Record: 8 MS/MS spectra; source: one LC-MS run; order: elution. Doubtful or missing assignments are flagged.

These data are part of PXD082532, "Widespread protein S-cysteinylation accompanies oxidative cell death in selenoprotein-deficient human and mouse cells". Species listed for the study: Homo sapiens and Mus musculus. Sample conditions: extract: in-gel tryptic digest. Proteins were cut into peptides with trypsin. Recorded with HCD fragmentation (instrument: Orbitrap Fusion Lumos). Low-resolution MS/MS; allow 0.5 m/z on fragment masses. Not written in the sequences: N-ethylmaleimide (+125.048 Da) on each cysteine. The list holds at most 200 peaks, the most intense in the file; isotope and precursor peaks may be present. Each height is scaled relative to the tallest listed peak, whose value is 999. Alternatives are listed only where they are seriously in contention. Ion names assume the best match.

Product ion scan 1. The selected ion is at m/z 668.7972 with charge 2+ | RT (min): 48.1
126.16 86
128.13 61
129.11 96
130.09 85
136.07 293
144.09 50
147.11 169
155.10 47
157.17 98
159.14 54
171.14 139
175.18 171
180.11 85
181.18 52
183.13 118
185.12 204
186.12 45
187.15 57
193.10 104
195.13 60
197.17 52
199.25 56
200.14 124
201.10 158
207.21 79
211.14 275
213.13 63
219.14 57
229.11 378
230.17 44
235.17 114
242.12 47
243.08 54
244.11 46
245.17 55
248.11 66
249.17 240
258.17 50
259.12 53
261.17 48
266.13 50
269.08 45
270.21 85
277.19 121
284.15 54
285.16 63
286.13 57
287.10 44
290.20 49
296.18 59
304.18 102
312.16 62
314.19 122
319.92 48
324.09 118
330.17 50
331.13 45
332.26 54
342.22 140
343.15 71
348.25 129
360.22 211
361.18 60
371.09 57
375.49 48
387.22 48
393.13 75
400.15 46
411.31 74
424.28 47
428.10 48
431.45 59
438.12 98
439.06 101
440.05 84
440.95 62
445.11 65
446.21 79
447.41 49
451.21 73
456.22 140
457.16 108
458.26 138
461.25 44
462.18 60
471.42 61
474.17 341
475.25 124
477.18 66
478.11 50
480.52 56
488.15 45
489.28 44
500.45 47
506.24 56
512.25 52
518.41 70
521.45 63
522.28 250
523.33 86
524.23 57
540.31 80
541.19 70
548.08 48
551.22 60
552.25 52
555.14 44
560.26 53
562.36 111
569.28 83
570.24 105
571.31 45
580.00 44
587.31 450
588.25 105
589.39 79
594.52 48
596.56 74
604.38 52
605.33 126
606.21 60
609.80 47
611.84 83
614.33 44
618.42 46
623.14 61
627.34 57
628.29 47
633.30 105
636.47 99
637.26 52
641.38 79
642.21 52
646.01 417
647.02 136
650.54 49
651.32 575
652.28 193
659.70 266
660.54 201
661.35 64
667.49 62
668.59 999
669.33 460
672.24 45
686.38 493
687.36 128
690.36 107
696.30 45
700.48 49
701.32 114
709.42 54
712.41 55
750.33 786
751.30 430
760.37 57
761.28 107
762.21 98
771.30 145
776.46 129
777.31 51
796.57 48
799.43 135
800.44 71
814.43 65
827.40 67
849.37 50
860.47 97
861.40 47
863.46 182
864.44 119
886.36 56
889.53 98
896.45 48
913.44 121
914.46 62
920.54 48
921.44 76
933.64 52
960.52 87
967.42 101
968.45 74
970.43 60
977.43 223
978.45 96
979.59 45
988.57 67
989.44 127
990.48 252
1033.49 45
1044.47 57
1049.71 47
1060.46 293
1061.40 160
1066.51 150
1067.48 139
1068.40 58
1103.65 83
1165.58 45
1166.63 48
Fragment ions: 144.09 a1, 157.17 y1-18, 175.18 y1, 201.10 a2, 211.14 b2-18, 229.11 b2, 304.18 y2, 332.26 a3, 342.22 b3-18, 360.22 b3, 361.18 b3 iso1, 446.21 a4, 451.21 y3, 456.22 b4-18, 474.17 b4, 475.25 b4 iso1, 522.28 y4, 523.33 y4 iso1, 569.28 b5-18, 570.24 b5-17, 571.31 b5-17 iso1, 587.31 b5, 588.25 b5 iso1, 633.30 y5-18, 651.32 y5, 652.28 y5 iso1, 659.70 precursor-18(2+), 686.38 b6, 687.36 b6 iso1, 750.33 y6, 751.30 y6 iso1, 863.46 y7, 864.44 y7 iso1, 886.36 b8, 960.52 y8-17, 977.43 y8, 978.45 y8 iso1, 1033.49 b9, 1165.58 y10
Peptide candidates:
* (ac)-EGMNIVEAM(ox)ER	0.75

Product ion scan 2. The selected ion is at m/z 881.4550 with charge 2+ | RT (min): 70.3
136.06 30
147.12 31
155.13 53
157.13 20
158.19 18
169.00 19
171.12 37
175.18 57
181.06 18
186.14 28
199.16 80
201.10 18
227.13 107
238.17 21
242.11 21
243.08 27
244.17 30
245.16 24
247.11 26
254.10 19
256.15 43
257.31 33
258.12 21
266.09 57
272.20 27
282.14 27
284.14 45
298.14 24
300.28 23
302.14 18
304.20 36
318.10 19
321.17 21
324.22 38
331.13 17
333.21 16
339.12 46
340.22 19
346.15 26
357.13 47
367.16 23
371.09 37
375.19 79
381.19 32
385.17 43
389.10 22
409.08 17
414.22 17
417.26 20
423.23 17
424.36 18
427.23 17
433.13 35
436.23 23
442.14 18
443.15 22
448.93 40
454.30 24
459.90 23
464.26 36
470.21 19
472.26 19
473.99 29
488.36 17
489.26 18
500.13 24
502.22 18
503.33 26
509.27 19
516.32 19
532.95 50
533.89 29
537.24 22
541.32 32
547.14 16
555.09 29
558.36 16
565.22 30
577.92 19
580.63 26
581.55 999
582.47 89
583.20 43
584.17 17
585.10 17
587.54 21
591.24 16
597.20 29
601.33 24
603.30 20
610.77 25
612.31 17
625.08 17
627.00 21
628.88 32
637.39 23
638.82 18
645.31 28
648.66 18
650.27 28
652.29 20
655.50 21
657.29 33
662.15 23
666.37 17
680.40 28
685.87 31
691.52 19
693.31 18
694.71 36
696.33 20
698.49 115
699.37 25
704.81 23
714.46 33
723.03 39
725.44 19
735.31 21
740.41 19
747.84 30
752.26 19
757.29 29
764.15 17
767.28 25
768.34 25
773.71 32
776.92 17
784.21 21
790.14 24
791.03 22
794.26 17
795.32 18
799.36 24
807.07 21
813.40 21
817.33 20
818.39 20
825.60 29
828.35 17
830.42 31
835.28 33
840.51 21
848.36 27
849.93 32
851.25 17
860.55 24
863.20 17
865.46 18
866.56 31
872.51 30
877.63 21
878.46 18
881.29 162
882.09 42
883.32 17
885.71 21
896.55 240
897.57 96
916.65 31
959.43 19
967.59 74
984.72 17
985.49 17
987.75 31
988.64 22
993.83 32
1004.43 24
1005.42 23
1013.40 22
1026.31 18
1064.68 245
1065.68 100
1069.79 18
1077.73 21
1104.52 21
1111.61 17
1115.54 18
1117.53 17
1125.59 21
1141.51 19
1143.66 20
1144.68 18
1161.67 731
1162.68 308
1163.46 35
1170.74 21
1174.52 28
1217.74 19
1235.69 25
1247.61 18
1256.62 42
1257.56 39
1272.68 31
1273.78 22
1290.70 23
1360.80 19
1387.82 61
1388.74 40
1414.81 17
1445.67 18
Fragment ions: 157.13 y1-18, 175.18 y1, 199.16 b2-18, 304.20 y2, 454.30 b5-18, 581.55 y11(2+), 698.49 y6, 699.37 y6 iso1, 896.55 y8, 897.57 y8 iso1, 967.59 y9, 1064.68 y10, 1065.68 y10 iso1, 1161.67 y11, 1162.68 y11 iso1, 1290.70 y12
Peptide candidates:
* (ac)-SSTGPEPPAPTPLLAER	0.85
Mods: acetylation on the N-terminus; Matched intensity: 39%; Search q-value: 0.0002; Organism: Homo sapiens; Order not shown by the fragments: S1-P5, P10-T11, P12-A15

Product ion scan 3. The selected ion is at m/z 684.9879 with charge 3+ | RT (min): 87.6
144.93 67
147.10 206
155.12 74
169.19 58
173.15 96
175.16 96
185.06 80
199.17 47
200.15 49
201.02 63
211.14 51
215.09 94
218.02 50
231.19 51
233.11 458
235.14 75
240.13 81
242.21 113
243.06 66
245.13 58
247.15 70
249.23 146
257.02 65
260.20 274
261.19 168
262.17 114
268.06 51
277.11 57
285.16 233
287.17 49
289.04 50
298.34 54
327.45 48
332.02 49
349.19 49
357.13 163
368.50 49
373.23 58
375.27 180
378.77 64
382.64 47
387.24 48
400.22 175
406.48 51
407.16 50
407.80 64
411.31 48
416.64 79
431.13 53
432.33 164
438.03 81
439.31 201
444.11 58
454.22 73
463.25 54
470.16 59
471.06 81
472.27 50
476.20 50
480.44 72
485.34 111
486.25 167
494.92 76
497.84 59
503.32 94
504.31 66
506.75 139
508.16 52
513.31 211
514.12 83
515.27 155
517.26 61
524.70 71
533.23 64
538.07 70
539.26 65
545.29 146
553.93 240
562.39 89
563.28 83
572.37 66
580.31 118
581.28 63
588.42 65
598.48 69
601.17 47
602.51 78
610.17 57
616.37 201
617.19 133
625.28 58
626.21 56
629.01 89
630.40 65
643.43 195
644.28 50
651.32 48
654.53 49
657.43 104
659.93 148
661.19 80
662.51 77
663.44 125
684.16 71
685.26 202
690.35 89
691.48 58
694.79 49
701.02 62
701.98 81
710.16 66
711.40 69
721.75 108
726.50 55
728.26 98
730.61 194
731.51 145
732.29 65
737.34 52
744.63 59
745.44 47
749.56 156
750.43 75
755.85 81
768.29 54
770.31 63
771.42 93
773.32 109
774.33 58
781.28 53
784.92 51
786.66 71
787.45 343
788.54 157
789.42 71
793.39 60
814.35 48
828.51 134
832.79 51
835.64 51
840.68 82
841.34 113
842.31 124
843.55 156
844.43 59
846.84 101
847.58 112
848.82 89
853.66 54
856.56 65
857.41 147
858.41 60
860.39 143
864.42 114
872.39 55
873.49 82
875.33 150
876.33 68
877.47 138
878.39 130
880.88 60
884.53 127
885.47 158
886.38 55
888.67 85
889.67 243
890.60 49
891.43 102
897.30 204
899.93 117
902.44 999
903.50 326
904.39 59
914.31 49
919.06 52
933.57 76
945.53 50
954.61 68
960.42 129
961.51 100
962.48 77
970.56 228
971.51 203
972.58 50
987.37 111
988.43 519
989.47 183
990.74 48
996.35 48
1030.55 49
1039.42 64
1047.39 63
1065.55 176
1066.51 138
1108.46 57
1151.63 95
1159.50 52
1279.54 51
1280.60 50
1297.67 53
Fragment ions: 147.10 y1, 233.11 a2, 242.21 y2-18, 260.20 y2, 375.27 y3, 486.25 y4-17, 503.32 y4, 545.29 b4, 616.37 y5, 773.32 b5, 774.33 b5 iso1, 787.45 y7, 788.54 y7 iso1, 860.39 b6, 897.30 b14(2+) or y14(2+), 902.44 y8, 903.50 y8 iso1, 960.42 a7, 970.56 y15(2+), 988.43 b7, 989.47 b7 iso1, 1065.55 y9, 1066.51 y9 iso1
Peptide candidates:
* LFFHCSQYN(deam)GNLQDLK	0.55
* LFFHCSQYNGN(deam)LQDLK	0.35
Same sequence; the site is what is uncertain.

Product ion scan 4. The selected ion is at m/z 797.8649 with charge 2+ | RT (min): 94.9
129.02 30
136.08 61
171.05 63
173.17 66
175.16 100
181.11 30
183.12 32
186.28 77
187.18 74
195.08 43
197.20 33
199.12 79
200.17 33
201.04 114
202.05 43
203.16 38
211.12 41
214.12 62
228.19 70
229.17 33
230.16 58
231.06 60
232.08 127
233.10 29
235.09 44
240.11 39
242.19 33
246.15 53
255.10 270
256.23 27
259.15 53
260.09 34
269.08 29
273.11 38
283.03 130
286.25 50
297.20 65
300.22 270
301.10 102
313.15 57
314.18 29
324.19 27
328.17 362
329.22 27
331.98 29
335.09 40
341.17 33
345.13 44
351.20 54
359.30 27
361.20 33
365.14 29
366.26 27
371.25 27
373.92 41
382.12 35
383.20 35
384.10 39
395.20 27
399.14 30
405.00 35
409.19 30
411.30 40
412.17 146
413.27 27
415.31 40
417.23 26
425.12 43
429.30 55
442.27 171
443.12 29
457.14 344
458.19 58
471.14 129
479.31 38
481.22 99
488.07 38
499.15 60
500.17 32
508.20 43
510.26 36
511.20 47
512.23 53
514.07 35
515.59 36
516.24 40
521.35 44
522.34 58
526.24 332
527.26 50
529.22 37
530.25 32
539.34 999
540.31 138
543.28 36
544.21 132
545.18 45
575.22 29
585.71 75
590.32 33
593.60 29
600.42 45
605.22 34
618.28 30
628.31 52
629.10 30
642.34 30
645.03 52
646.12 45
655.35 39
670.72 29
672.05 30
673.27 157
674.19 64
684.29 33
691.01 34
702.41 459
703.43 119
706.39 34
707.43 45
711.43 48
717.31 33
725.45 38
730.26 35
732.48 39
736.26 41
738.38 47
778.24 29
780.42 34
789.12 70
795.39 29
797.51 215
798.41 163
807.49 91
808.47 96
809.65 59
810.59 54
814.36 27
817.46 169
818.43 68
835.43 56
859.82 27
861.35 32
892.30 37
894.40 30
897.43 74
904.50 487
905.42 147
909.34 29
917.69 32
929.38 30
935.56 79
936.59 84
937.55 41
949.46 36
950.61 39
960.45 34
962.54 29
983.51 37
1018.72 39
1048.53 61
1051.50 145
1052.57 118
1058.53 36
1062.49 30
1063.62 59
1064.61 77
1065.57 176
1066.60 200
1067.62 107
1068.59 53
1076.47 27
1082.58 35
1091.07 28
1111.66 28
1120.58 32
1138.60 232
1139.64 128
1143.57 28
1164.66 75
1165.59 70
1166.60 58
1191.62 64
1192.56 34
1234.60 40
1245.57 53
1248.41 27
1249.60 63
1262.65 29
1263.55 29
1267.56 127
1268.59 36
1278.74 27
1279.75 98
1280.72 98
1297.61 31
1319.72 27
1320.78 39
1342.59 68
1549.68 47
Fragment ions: 136.08 Imm-Y, 175.16 y1, 201.04 a1, 214.12 y2-18, 232.08 y2, 300.22 a2, 328.17 b2, 345.13 y3, 442.27 y4, 443.12 y4 iso1, 457.14 b3, 458.19 b3 iso1, 516.24 a4, 521.35 y5-18, 522.34 y5-17, 526.24 b4-18 or y9(2+), 539.34 y5, 540.31 y5 iso1, 544.21 b4, 545.18 b4 iso1, 673.27 b5-18, 674.19 b5-18 iso1, 702.41 y6, 703.43 y6 iso1, 778.24 b6, 817.46 y7, 818.43 y7 iso1, 904.50 y8, 905.42 y8 iso1, 1051.50 y9, 1052.57 y9 iso1, 1120.58 y10-18, 1138.60 y10, 1139.64 y10 iso1, 1249.60 y11-18, 1267.56 y11, 1268.59 y11 iso1
Peptide candidates:
* CVESFSDYPPLGR	0.99
Mods: only the fixed ones; Matched intensity: 43%; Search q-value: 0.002; Specificity: one end was not made by the enzyme; Order not shown by the fragments: C1-V2

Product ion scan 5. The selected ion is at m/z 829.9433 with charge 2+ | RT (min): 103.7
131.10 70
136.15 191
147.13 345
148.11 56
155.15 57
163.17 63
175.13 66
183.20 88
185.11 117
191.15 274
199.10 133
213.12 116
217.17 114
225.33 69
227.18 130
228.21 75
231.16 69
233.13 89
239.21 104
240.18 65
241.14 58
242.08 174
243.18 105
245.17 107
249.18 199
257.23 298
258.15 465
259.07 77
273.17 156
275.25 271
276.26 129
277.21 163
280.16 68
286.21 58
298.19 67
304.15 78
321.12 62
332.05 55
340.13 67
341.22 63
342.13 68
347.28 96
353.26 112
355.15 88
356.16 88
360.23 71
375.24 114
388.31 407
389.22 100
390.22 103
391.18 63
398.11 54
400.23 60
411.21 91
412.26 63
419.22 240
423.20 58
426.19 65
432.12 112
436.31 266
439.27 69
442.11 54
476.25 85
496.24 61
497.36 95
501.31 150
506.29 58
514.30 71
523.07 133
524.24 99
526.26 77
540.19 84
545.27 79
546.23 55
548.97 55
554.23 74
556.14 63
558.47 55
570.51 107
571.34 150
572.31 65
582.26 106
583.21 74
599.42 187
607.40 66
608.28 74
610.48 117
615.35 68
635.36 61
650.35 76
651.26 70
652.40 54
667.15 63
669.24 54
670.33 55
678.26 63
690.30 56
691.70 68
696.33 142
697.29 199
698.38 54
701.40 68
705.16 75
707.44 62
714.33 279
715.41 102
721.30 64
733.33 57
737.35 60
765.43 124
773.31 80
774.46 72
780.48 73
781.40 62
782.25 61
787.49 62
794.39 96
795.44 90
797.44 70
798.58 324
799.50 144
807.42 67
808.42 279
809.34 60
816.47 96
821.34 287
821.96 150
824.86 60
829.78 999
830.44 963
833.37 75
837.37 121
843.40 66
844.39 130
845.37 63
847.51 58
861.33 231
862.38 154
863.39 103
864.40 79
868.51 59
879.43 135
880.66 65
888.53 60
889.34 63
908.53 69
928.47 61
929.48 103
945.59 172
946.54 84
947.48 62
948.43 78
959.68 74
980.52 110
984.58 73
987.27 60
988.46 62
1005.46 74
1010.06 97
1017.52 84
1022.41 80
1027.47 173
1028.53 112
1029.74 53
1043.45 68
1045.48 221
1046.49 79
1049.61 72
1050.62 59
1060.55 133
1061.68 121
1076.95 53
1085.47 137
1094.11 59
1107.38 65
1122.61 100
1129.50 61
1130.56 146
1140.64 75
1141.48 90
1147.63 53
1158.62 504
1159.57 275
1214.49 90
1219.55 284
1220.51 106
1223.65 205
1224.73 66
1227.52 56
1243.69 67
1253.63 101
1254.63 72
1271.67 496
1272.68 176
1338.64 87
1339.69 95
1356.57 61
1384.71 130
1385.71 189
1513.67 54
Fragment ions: 136.15 Imm-Y, 147.13 y1, 257.23 y2-18, 275.25 y2, 388.31 y3, 389.22 y3 iso1, 419.22 b4-17, 436.31 b4, 501.31 y4, 571.34 a5, 582.26 b5-17, 599.42 b5, 696.33 b6-18, 697.29 b6-17, 698.38 b6-17 iso1, 701.40 y6, 714.33 b6, 715.41 b6 iso1, 798.58 y7, 799.50 y7 iso1, 821.34 precursor-18(2+), 843.40 b7-18, 844.39 b7-17, 845.37 b7-17 iso1, 861.33 b7, 862.38 b7 iso1, 945.59 y8, 946.54 y8 iso1, 1027.47 b9-18, 1028.53 b9-18 iso1, 1045.48 b9, 1046.49 b9 iso1, 1060.55 y9, 1158.62 b10, 1159.57 b10 iso1, 1223.65 y10, 1224.73 y10 iso1, 1253.63 b11-18, 1271.67 b11, 1272.68 b11 iso1, 1384.71 b12
Peptide candidates:
* KGIDYDFPSLILQK + a sodium ion in place of a proton (+21.982 Da) (site open)	0.90
Organism: Homo sapiens

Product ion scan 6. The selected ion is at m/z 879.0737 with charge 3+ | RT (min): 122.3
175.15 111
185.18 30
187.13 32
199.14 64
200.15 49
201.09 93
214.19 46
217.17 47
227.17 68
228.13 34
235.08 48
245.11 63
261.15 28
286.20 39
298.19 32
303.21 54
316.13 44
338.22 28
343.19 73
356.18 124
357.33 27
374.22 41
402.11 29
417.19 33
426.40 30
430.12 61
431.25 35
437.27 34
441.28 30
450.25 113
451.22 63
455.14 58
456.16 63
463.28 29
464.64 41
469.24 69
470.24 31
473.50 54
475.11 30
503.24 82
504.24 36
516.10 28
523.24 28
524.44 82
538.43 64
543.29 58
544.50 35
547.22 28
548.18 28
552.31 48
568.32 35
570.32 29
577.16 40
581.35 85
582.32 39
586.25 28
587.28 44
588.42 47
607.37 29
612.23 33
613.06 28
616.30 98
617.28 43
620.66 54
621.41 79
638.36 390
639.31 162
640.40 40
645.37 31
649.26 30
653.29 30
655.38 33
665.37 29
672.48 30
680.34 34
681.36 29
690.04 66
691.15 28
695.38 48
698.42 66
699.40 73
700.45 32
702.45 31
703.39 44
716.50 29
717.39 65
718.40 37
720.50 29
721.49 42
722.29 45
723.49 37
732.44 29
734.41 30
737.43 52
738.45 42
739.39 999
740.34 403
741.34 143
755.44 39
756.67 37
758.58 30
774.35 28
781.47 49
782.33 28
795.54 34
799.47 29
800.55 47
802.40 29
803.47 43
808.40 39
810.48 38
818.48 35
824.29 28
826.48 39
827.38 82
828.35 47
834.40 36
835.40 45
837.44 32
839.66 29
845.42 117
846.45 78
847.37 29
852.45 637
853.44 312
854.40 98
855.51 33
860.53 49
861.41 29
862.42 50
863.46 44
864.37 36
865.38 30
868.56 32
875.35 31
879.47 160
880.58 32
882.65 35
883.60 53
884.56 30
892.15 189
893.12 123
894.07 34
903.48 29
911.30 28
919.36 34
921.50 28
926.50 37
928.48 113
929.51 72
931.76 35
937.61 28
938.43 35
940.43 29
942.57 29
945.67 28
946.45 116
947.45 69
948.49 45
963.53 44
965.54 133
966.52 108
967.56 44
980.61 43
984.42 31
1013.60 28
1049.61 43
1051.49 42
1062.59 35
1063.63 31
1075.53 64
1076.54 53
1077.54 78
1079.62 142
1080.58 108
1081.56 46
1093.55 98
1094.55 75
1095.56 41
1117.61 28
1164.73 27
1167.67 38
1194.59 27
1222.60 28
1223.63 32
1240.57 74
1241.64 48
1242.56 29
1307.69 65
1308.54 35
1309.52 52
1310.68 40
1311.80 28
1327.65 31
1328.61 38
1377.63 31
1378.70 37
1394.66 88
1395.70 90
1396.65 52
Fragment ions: 175.15 y1, 245.11 b2, 303.21 y2, 356.18 b3-18, 357.33 b3-18 iso1, 374.22 b3, 450.25 y3, 503.24 b4, 504.24 b4 iso1, 581.35 y4, 582.32 y4 iso1, 616.30 b5, 617.28 b5 iso1, 638.36 y5, 639.31 y5 iso1, 717.39 b6, 718.40 b6 iso1, 739.39 y6, 740.34 y6 iso1, 827.38 b7-18, 845.42 b7, 846.45 b7 iso1, 852.45 y7, 853.44 y7 iso1, 892.15 b14(2+), 928.48 b8-18, 946.45 b8, 947.45 b8 iso1, 965.54 y8, 1079.62 y9, 1080.58 y9 iso1, 1093.55 b9, 1094.55 b9 iso1, 1240.57 b10, 1241.64 b10 iso1, 1307.69 y10, 1308.54 y10 iso1, 1327.65 b11, 1394.66 y11, 1395.70 y11 iso1
Peptide candidates:
* FPEELTQTFM(ox)SCNLITGMFQR via the M+1 peak	0.99
Mods: oxidation on M10; Matched intensity: 45%; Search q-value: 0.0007; Order not shown by the fragments: F1-P2

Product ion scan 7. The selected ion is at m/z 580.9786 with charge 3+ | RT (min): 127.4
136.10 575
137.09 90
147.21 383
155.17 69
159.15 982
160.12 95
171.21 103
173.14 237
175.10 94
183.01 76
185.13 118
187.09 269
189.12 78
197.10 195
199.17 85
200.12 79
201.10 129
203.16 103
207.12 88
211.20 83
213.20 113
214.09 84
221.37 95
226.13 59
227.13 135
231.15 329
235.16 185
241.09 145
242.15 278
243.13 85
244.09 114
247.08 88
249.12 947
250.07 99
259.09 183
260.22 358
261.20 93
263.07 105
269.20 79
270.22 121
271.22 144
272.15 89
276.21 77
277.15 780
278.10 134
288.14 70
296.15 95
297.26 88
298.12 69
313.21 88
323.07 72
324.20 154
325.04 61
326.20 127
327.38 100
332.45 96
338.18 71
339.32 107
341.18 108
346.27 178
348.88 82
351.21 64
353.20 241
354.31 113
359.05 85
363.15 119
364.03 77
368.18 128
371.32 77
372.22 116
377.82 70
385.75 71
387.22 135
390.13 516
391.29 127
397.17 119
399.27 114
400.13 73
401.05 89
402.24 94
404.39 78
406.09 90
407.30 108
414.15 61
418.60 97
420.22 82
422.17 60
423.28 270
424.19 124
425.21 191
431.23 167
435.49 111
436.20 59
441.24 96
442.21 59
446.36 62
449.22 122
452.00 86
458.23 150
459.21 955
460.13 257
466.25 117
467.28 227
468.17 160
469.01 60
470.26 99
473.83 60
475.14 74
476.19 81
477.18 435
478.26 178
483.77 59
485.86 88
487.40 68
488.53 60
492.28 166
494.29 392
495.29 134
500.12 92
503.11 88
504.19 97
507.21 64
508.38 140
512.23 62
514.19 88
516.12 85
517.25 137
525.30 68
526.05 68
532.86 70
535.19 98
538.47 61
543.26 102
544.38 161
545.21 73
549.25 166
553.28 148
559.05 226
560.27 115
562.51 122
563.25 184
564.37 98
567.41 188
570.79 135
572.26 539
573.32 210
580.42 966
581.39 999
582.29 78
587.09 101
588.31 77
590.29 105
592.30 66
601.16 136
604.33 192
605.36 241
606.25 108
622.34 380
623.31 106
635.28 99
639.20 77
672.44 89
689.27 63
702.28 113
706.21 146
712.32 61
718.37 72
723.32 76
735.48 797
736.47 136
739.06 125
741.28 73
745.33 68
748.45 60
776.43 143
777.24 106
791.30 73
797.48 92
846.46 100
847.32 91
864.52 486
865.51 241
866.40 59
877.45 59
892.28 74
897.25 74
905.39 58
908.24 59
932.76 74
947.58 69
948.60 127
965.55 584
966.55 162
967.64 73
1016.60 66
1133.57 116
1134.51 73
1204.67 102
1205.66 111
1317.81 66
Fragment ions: 136.10 Imm-Y, 147.21 y1, 159.15 Imm-W, 249.12 a2, 259.09 b2-18, 260.22 y2, 277.15 b2, 372.22 b3-18, 390.13 b3, 391.29 b3 iso1, 423.28 y3, 459.21 b4-18, 460.13 b4-18 iso1, 477.18 b4, 478.26 b4 iso1, 494.29 y4, 495.29 y4 iso1, 572.26 b5-18, 573.32 b5-18 iso1, 590.29 b5, 604.33 y5-18, 605.36 y5-17, 606.25 y5-17 iso1, 622.34 y5, 623.31 y5 iso1, 735.48 y6, 736.47 y6 iso1, 748.45 a6, 776.43 b6, 864.52 y7, 865.51 y7 iso1, 877.45 b7, 947.58 y8-18, 965.55 y8, 966.55 y8 iso1
Peptide candidates:
* (ac)-AYLSIWTELQAYIK	0.85
Mods: acetylation on the N-terminus; Matched intensity: 39%; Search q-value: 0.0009; Order not shown by the fragments: A1-Y2

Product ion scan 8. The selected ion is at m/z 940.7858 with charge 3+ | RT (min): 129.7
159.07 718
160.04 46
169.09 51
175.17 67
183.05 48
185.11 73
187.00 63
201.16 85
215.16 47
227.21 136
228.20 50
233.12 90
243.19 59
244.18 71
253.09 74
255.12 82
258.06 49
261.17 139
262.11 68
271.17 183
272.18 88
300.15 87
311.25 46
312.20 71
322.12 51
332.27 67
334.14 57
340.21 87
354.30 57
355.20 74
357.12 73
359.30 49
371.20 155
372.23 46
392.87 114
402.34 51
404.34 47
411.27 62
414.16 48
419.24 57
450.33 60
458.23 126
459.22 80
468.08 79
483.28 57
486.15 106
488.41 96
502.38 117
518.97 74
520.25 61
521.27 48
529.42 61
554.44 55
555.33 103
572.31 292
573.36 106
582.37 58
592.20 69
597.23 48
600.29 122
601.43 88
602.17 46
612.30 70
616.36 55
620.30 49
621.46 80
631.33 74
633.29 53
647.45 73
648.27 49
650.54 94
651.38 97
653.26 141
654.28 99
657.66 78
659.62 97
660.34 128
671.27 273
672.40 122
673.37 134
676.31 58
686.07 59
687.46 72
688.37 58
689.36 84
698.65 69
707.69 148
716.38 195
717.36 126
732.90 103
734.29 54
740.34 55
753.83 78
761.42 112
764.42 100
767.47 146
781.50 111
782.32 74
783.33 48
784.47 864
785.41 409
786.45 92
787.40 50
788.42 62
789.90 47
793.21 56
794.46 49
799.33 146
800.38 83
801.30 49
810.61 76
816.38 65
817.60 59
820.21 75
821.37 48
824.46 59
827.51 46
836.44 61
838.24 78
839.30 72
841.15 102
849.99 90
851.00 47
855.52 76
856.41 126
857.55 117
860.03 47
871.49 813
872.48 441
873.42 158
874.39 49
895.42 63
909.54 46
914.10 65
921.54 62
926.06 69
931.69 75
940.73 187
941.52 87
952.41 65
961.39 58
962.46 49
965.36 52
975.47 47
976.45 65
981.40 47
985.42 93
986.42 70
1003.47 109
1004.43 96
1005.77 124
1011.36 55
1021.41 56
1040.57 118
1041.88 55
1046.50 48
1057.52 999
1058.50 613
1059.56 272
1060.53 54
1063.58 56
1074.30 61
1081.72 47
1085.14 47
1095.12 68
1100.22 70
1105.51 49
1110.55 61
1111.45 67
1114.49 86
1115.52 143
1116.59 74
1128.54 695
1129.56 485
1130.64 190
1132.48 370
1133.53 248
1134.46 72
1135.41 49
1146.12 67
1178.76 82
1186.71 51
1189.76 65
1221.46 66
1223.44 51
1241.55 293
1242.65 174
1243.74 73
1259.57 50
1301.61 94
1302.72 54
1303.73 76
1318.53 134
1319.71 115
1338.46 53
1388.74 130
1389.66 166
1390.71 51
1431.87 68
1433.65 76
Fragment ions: 159.07 Imm-W, 175.17 y1, 371.20 y3, 372.23 y3 iso1, 392.87 y7(2+), 458.23 y4, 555.33 y5-17, 572.31 y5, 573.36 y5 iso1, 621.46 y11(2+), 781.50 b13-18(2+), 784.47 y7, 785.41 y7 iso1, 871.49 y8, 872.48 y8 iso1, 1057.52 y9, 1058.50 y9 iso1, 1115.52 b10-18, 1116.59 b10-18 iso1, 1128.54 y10, 1129.56 y10 iso1, 1241.55 y11, 1242.65 y11 iso1, 1301.61 b11-18, 1302.72 b11-18 iso1, 1388.74 y12
Peptide candidates:
* (carb)-LDSQNAQGFEWLFLAWSPDNSPVR	0.60